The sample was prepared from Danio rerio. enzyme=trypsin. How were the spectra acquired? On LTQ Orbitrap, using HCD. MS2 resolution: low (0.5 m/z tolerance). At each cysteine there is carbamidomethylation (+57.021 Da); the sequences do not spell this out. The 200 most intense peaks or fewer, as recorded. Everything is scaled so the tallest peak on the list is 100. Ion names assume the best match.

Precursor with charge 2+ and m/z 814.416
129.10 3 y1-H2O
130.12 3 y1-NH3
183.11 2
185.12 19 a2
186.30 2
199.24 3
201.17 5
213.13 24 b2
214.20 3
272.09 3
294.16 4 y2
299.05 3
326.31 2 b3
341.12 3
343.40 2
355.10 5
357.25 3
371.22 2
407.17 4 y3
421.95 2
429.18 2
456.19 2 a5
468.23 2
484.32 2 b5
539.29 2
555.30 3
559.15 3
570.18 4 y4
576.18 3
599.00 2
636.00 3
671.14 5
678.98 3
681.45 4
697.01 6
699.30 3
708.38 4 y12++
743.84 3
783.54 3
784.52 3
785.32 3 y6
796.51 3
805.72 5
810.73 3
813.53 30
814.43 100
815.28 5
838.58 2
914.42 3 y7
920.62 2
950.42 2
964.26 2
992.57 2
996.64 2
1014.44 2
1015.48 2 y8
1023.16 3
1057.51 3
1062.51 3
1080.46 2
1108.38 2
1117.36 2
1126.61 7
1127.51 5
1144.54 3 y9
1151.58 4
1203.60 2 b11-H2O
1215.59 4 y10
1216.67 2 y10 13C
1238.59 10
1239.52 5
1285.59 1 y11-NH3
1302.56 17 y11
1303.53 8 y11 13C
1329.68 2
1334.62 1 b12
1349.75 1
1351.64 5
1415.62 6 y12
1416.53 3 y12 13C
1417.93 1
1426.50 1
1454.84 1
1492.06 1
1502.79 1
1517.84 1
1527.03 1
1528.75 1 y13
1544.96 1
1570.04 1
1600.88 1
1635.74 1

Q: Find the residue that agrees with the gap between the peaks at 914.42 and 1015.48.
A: Delta = 101.06; match: threonine (T) (residue mass 101.05).

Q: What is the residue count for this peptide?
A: 14 residues long.

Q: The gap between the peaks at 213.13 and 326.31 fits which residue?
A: The distance between the peaks is 113.18, which fits the residue mass of leucine or isoleucine (L/I), 113.08.

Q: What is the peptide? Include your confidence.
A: VLISAT[+27.9949]TENTYLM[+15.9949]K (85%)

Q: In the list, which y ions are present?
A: y2, y3, y4, y6, y7, y8, y9, y10, y11, y12 and y13.